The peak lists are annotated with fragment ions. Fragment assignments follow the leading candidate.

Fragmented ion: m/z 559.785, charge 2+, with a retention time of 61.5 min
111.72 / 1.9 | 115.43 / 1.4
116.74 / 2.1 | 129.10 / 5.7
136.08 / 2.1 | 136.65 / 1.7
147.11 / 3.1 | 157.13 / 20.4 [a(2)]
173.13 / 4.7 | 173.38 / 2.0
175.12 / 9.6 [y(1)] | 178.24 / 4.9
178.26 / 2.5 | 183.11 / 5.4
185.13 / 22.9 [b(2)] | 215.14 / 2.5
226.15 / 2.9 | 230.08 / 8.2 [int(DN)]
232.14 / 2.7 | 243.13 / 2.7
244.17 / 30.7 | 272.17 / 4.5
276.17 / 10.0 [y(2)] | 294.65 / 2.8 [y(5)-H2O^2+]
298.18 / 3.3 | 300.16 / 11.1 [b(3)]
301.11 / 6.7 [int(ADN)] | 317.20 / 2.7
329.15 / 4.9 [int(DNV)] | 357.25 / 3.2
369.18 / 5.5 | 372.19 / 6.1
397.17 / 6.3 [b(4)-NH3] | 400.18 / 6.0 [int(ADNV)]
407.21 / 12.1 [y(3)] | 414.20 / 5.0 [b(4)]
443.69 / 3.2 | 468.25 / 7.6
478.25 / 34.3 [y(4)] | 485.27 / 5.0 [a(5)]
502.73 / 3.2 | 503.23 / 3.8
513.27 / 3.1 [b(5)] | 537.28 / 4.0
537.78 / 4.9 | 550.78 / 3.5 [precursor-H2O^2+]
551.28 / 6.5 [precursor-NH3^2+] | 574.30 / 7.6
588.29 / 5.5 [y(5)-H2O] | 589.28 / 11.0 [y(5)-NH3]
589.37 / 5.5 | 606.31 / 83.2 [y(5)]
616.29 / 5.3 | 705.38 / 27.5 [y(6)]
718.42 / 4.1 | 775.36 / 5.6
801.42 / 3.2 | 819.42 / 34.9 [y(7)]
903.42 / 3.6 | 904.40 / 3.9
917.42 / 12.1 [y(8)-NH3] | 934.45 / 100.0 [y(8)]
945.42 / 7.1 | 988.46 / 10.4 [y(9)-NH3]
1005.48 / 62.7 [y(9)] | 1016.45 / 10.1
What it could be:
- IADNVQAMTR | secure, 99%
PTMs: none
Cleavages seen: 9 of 9
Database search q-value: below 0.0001
Order not shown by the fragments: none

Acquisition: The sample was prepared from Caenorhabditis elegans. Sample details: material: whole body; genotype: wild type; treatment: Pseudomonas lurida MYb11; time: 12 h post L4 (young adult); medium: peptone-free medium plates. Enzyme used for proteolysis: trypsin. MS instrument: Orbitrap Fusion Lumos | fragmentation: HCD.